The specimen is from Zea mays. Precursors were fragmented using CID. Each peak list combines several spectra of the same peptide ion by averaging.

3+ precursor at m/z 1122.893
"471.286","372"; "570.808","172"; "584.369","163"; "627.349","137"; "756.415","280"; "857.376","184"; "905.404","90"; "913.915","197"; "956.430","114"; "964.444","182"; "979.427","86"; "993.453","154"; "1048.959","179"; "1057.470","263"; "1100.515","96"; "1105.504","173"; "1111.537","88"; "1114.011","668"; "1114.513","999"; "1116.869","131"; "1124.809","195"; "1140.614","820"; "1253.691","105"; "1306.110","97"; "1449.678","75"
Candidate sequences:
  EC[+57.0215]GNLQYIHLENNQLTGELPSSLGDLPNLK (strong, 90%)
Modified residues: carbamidomethylation on C2
Formula: C145H232N40O50S
Share of listed intensity explained: 87%
Order not shown by the fragments: E1-Q14, G17-E18, P20-L23, G24-D25, P27-K30
Ion assignments:
471.286  y4
570.808  y11++
584.369  y5
627.349  y12++
756.415  y7
857.376  b14++
905.404  b15-NH3++
913.915  b15++
964.444  b16++
1048.959  b18-NH3++
1057.470  b18++
1105.504  b19-NH3++
1114.011  b19++
1114.513  b19++ 13C
1116.869  p-H2O+++
1140.614  y11
1253.691  y12
1306.110  b23++